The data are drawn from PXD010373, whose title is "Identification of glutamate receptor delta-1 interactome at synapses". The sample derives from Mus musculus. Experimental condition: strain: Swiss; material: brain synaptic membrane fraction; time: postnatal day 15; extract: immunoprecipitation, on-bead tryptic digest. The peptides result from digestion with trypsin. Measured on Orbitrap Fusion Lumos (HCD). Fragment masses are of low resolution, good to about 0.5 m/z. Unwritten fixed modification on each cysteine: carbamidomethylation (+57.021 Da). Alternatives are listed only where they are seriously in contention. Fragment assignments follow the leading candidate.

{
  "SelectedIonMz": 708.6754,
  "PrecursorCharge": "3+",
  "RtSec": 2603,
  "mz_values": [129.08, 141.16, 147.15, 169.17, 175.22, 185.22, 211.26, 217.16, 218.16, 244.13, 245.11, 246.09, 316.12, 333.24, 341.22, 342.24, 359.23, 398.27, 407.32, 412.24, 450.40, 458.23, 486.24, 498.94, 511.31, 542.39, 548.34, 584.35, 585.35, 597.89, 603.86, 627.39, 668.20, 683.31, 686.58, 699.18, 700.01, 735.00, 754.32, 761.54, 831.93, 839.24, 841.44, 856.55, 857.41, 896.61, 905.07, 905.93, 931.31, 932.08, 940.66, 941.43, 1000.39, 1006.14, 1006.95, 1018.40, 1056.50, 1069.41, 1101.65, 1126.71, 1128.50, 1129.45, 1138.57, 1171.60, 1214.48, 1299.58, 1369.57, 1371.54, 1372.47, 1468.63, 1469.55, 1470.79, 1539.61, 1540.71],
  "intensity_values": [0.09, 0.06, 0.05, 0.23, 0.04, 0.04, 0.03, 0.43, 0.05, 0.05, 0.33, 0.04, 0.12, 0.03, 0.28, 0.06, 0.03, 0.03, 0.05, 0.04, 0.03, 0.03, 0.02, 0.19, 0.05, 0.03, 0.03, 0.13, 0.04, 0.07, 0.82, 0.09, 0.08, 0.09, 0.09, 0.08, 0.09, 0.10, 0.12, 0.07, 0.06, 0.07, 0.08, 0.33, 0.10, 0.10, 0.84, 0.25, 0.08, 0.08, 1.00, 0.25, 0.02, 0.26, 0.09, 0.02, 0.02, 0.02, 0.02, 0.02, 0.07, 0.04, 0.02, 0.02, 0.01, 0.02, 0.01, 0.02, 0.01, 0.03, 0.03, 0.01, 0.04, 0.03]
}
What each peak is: 147.15 y1+, 244.13 y2+, 341.22 y3+, 412.24 y4+, 511.31 y5+, 683.31 y7+, 450.40 y9++, 498.94 y10++, 542.39 y11++, 1214.48 y12+, 856.55 y16++, 905.07 y17++, 603.86 y17+++, 940.66 y18++, 627.39 y18+++, 1006.14 y19++, 245.11 b2+, 316.12 b3+, 398.27 b7++, 1128.50 b10+, 129.08 y1-H2O+, 1468.63 y14-NH3+, 217.16 a2+, 932.08 b18-H2O++ or y18-NH3++, 1129.45 b10+ 13C, 1469.55 y14-NH3+ 13C
Likeliest peptide: IMAPPERDMSPSEGDVAPPK
Reliability: 99%
Modifications: none
Calculated monoisotopic mass: 2123.0027 Da
Share of listed intensity explained: 64%
Bonds covered: 15 of 19
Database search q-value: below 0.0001
From protein: Capping protein inhibiting regulator of actin like (Cracdl, E9Q3M9)
Organism: Mus musculus
Order not shown by the fragments: P5-R7, S12-E13, G14-D15